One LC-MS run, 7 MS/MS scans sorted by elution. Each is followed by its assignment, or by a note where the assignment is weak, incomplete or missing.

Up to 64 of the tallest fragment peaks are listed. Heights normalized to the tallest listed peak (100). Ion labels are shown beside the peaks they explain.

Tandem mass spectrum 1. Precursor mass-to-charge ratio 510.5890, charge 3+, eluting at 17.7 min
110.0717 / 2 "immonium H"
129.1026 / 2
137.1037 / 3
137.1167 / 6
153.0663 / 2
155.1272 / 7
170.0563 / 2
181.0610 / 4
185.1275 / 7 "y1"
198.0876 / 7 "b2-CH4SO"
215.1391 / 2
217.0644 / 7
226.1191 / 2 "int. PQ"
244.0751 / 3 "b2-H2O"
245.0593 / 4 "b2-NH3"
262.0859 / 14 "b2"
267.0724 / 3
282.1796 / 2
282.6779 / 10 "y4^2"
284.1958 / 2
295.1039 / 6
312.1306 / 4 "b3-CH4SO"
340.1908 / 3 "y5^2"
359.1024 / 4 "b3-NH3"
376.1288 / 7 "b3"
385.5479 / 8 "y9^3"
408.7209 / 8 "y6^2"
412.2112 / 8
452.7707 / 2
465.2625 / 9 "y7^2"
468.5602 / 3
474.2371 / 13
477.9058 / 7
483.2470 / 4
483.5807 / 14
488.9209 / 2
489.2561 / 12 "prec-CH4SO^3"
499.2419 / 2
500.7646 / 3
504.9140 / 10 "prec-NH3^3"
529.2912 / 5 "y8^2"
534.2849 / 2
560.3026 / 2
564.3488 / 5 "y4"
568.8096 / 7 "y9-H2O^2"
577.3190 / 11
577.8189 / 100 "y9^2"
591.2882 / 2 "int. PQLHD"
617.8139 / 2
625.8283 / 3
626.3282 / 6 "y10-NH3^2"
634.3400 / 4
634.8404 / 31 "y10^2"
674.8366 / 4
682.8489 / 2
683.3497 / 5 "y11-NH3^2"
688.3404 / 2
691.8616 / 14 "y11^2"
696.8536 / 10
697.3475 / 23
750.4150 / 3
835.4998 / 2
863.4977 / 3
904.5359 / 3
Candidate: M(ox)NNPQLHDVNR(+10)R(+10) (prob. 99%)
Calculated mass: 1528.7432 Da
Error: +1.3 ppm
Protein: Sorting nexin (SH3PX1, Q9NCC3)
Taxon: Drosophila melanogaster

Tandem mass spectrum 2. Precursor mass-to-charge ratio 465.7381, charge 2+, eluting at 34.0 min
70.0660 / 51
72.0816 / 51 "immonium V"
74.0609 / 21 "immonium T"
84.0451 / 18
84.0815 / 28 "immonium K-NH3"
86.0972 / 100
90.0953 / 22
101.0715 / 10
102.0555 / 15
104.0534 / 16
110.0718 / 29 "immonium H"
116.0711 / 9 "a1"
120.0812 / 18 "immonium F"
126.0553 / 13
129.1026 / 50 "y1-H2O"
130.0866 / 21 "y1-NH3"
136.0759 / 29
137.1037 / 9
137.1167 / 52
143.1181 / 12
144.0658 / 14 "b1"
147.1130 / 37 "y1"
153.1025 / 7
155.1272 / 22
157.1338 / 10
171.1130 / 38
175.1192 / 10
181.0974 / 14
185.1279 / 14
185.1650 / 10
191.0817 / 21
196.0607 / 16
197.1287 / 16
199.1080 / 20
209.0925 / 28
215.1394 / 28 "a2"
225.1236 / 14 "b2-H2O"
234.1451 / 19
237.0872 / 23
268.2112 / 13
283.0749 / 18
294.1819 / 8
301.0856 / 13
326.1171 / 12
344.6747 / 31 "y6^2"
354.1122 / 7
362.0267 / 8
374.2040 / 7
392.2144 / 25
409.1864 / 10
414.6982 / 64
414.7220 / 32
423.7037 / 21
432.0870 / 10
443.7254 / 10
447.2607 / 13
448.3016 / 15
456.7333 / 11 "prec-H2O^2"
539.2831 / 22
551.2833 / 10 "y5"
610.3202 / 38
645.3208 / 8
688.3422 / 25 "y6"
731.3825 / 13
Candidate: (ac)-TVHAAFDK (prob. 60%)

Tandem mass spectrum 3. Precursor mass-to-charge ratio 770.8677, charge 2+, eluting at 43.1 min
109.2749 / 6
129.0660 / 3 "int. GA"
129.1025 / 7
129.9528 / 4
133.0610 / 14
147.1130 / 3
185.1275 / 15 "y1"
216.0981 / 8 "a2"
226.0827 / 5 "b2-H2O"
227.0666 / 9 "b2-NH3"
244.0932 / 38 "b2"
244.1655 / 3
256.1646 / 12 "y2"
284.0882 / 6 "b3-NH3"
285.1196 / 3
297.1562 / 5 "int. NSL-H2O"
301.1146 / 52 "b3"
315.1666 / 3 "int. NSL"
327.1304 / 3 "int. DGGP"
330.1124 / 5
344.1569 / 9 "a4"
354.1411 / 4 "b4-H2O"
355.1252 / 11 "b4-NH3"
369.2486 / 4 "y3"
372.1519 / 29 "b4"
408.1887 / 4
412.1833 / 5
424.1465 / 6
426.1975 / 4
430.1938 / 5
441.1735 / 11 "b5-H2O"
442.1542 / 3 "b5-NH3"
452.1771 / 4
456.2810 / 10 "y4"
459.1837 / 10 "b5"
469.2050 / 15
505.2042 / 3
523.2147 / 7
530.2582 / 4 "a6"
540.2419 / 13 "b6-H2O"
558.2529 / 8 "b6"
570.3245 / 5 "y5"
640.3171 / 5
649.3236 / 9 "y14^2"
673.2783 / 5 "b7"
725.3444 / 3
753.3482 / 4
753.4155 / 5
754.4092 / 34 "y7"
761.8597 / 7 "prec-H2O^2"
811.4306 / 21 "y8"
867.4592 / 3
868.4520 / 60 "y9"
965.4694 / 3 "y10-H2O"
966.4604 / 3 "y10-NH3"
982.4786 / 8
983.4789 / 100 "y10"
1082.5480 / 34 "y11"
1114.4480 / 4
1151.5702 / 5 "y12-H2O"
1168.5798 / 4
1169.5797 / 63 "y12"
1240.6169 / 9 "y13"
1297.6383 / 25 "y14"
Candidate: DQGASVDGGPSNSLAR(+10) (prob. 99%)
Calculated mass: 1539.7153 Da
Error: +3.6 ppm
Protein: LD35051p (Dmel\CG31637, Q9VMC3)
Taxon: Drosophila melanogaster

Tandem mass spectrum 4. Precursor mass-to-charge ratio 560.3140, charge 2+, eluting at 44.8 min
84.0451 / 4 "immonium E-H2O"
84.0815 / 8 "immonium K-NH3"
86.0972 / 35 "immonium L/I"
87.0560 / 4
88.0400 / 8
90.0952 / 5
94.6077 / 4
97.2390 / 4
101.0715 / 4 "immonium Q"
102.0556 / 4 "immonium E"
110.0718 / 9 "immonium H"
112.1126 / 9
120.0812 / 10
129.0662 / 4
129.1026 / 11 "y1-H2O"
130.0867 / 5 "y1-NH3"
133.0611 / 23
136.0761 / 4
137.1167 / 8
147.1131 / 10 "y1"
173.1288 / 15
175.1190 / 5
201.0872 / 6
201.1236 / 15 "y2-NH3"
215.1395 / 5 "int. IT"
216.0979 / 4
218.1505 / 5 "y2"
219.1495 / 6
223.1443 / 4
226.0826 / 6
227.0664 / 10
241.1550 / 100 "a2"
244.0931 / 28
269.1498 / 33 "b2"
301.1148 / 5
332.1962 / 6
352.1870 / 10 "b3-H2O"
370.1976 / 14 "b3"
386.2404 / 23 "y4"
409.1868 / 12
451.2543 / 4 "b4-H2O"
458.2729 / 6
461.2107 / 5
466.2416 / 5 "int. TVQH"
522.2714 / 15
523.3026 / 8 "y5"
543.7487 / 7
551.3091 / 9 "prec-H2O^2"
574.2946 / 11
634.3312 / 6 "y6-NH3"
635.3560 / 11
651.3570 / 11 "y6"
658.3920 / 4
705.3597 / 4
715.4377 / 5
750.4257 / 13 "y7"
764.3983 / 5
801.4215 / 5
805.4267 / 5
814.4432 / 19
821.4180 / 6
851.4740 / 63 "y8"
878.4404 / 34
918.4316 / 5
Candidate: (+26)-EITVQHPAAK (prob. 85%)
Calculated mass: 1118.6084 Da
Error: +4.5 ppm
Protein: T-complex protein 1 subunit gamma (CCT3, P48605)
Taxon: Drosophila melanogaster

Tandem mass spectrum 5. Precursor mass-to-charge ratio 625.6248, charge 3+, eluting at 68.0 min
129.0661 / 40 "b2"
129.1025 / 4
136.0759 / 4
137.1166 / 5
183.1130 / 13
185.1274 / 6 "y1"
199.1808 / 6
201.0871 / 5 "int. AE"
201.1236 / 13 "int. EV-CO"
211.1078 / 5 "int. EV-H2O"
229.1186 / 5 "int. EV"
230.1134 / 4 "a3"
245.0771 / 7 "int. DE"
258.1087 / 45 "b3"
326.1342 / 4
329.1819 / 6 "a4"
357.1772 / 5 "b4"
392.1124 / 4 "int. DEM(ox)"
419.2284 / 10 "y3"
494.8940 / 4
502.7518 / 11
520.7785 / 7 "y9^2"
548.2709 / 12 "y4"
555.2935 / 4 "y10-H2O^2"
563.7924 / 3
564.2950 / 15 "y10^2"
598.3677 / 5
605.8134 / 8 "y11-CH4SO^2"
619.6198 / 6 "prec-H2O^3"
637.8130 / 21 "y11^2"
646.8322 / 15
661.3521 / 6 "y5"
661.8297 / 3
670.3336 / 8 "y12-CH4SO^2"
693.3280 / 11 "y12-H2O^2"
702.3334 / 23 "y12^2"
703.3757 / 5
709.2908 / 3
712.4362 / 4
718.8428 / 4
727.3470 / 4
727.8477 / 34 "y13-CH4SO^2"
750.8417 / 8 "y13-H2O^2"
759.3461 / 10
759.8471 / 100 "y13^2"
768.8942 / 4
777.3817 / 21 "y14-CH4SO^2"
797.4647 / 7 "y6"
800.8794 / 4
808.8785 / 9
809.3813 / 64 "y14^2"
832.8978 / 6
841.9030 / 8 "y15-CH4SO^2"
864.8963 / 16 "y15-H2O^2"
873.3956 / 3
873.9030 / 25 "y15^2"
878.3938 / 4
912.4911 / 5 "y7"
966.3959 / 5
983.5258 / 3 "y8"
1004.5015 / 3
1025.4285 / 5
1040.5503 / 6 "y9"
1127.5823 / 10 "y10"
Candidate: GAEVDEM(ox)SGADK(+8)LESFR(+10) (prob. 99%)
Calculated mass: 1873.8483 Da
Error: +2.3 ppm
Protein: Xaa-Pro aminopeptidase ApepP (ApepP, Q9VJG0)
Taxon: Drosophila melanogaster

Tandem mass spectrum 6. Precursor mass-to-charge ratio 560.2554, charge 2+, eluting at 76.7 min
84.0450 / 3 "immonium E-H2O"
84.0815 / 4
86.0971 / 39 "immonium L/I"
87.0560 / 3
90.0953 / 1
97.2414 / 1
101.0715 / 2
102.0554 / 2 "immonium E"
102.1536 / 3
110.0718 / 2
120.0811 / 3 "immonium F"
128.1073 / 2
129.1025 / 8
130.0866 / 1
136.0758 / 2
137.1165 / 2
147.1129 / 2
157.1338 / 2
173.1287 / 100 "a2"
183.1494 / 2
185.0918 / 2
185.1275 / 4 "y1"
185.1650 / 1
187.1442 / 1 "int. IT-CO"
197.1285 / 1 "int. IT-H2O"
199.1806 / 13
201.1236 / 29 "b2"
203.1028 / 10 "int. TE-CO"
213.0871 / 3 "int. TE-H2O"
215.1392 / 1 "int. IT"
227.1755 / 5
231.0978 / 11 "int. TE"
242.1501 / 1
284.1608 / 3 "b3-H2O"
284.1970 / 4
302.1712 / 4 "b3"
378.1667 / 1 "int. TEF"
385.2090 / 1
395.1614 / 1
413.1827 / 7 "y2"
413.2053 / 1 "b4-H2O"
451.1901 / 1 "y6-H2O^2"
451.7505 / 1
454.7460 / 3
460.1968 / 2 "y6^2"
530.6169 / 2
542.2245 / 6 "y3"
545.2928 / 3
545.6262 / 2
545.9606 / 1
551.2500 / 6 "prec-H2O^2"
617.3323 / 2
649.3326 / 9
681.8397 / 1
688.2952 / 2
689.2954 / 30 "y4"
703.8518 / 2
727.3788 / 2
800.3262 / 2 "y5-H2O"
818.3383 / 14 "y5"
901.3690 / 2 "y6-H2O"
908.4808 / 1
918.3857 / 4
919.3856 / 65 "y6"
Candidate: SITEFEC(nem)R(+10) (prob. 99%)
Calculated mass: 1118.4942 Da
Error: +1.8 ppm
Protein: Serine/threonine-protein kinase polo (polo, P52304)
Taxon: Drosophila melanogaster

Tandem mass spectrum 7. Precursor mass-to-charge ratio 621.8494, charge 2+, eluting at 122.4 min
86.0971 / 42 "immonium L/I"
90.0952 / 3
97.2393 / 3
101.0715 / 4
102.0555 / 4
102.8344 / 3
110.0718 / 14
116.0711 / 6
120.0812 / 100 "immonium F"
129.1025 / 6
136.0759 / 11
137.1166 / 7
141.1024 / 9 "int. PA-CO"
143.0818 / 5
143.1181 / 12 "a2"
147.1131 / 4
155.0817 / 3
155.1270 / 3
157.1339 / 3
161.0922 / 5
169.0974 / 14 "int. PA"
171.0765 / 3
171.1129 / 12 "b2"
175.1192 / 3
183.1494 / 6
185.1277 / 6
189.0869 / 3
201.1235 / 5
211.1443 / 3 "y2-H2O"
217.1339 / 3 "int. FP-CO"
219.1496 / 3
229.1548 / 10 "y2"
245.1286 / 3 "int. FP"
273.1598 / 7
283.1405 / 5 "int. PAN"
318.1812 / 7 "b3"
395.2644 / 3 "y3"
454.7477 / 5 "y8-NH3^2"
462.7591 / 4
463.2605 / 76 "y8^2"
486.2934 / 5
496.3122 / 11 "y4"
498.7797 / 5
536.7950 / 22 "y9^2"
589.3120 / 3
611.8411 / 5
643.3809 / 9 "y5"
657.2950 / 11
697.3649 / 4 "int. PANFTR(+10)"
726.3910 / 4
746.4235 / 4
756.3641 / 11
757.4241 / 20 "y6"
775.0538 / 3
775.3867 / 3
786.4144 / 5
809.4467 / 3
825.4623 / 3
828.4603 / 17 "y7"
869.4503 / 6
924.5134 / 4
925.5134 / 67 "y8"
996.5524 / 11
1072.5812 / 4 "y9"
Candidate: GLFPANFTR(+10)PI (prob. 99%)
Calculated mass: 1241.6796 Da
Error: +3.7 ppm
Protein: Amphiphysin (Amph, Q7KLE5)
Taxon: Drosophila melanogaster

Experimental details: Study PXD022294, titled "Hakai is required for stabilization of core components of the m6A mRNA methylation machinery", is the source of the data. The sample derives from Drosophila melanogaster. Experimental condition: strain: S2R+; material: cells; silac mix: Hakai knockdown (heavy) vs lacZ control knockdown (light), forward. Proteins were digested with trypsin. Spectra were recorded on Q Exactive Plus using HCD fragmentation.